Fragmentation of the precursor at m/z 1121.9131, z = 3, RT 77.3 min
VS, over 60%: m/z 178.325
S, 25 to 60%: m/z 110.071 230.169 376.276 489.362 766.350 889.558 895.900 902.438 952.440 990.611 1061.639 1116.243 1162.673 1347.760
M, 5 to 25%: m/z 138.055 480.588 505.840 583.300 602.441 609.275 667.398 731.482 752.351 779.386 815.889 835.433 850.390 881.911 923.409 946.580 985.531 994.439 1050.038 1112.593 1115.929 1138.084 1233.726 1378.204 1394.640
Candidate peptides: {"LWGDHGQEALESAHVC[+57.0215]LINATATGTEILK[+229.1629]": "99%"}
Calculated mass: 3362.7132 Da
Precursor mass error: +1.3 ppm
Backbone bonds with an ion: 18 of 28
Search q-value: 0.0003
Species: Homo sapiens
Order not fixed by the main ion series: L1-H5, G6-E8, L10-A13, G24-T25
Peak assignments:
110.071,immonium H
230.169,cleaved tag
376.276,y1
489.362,y2
602.441,y3
609.275,b5
731.482,y4
766.350,b14++
815.889,b15++
889.558,y6
895.900,b16++
923.409,b8
952.440,b17++
990.611,y7
994.439,b9
1061.639,y8
1115.929,precursor-H2O+++
1116.243,precursor-NH3+++
1162.673,y9
1233.726,y10
1347.760,y11
1378.204,y24++
1394.640,b13

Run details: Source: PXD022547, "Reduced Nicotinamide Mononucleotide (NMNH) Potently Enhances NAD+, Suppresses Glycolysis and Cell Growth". Species of origin: Homo sapiens. Conditions of this sample: material: cultured cells. Proteins were cut into peptides with trypsin. Mass spectrometer: Orbitrap Fusion Lumos. Fragmentation method: HCD.